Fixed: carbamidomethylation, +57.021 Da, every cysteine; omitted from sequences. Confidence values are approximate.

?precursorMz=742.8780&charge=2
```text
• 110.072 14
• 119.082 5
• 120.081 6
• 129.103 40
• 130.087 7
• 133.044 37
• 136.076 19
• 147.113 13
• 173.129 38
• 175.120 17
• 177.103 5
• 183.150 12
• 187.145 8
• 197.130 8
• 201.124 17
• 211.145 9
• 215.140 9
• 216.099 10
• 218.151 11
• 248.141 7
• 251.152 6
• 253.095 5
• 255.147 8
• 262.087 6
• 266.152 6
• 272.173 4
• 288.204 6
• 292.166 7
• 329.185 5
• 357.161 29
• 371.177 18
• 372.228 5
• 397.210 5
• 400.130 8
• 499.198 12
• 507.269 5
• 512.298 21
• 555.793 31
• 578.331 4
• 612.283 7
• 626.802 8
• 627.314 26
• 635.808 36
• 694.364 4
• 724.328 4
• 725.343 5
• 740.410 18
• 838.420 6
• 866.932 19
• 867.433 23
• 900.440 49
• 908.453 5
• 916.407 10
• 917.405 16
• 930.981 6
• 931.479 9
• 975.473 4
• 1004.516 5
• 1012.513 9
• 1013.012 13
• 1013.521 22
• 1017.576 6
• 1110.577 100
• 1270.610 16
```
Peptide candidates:
  ITCPICIDSHIR [99%]
Theoretical neutral mass: 1483.7276 Da
Share of listed intensity explained: 53%
Protein: E3 ubiquitin-protein ligase MIB2 (MIB2, Q96AX9)
Protein positions: 909-920
Species: Homo sapiens
Neutral mass: 1483.741 Da
Stretches of unproven order: I1-T2, I7-D8, S9-H10
Marked peaks:
m/z 175.12: y1
m/z 288.20: y2
m/z 512.30: y4
m/z 740.41: y6
m/z 900.44: y7
m/z 1013.52: y8
m/z 507.27: y8^2
m/z 1110.58: y9
m/z 555.79: y9^2
m/z 1270.61: y10
m/z 635.81: y10^2
m/z 215.14: b2
m/z 626.80: y10-H2O^2
m/z 197.13: b2-H2O
m/z 357.16: b3-H2O
m/z 187.15: a2
m/z 183.15: int PI-CO
m/z 211.15: int PI
m/z 251.15: int HI
m/z 262.09: int TC
m/z 371.18: int CPI
m/z 110.07: imm H
m/z 133.04: imm C(cam)

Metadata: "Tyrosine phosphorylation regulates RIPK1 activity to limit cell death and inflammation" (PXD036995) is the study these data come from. Sample from Homo sapiens. The study asks how tyrosine phosphorylation of RIPK1 regulates TNF-induced cell death and inflammation. For the proteomics part, Flag-tagged human RIPK1 was overexpressed in HEK293T cells and immunoprecipitated to identify associated proteins, including candidate kinases, by LC-MS/MS of excised gel bands. Conditions of this sample: strain: HEK293T; material: cells; genotype: overexpression of Flag-tagged human RIPK1; treatment: anti-Flag pull-down of Flag-RIPK1; extract: anti-Flag immunoprecipitate, in-gel tryptic digest. For digestion, trypsin was used. Spectra from Orbitrap Fusion, fragmentation method HCD.